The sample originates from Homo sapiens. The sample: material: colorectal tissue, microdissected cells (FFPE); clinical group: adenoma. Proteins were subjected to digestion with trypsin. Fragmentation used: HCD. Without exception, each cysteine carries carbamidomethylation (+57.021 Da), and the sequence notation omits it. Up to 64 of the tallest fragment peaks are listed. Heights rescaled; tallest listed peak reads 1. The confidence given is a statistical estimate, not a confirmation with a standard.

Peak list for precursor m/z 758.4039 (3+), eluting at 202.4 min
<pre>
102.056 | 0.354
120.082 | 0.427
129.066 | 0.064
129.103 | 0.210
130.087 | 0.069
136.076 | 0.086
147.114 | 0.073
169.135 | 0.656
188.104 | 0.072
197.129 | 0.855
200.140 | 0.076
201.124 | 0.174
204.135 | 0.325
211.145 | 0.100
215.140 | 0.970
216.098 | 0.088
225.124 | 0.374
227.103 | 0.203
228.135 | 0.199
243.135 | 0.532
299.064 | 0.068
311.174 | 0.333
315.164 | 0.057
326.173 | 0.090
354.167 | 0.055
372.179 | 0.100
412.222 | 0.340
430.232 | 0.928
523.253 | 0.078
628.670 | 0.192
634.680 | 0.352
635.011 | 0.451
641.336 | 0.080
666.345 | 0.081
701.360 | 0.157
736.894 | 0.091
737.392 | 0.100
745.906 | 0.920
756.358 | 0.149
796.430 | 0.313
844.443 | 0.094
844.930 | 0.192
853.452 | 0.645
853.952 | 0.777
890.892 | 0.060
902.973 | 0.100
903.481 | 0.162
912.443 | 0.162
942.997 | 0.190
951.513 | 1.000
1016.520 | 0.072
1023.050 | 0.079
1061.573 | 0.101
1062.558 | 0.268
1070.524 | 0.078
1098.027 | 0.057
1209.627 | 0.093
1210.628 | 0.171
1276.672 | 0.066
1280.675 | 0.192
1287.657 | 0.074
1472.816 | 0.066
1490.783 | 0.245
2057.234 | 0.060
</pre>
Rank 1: ELEPVNTPIAFFTIRDPEGK (prob. 0.99)
Molecular formula: C104H161N25O32 | Theoretical neutral mass: 2272.1739 Da | Precursor error: +7.0 ppm | Protein's organism: Homo sapiens
Peak annotations: 102.06 is a1, 120.08 is F immonium, 129.10 is y1-H2O, 130.09 is y1-NH3, 147.11 is y1, 169.14 is int(PV-CO), 188.10 is int(NT-CO), 197.13 is int(PV), 204.14 is y2, 211.15 is int(PI), 215.14 is a2, 216.10 is int(NT), 225.12 is b2-H2O, 227.10 is int(EP), 243.14 is b2, 311.17 is int(PVN), 315.16 is y3-H2O, 326.17 is int(EPV), 354.17 is b3-H2O, 372.18 is b3, 412.22 is y4-H2O, 430.23 is y4, 634.68 is y17^3, 635.01 is y17^3 iso1, 701.36 is y6, 736.89 is y13-H2O^2, 737.39 is y13-NH3^2, 745.91 is y13^2, 796.43 is y14^2, 844.44 is y15-H2O^2, 853.45 is y15^2, 853.95 is y15^2 iso1, 943.00 is y17-NH3^2, 951.51 is y17^2, 1062.56 is y9, 1209.63 is y10, 1280.68 is y11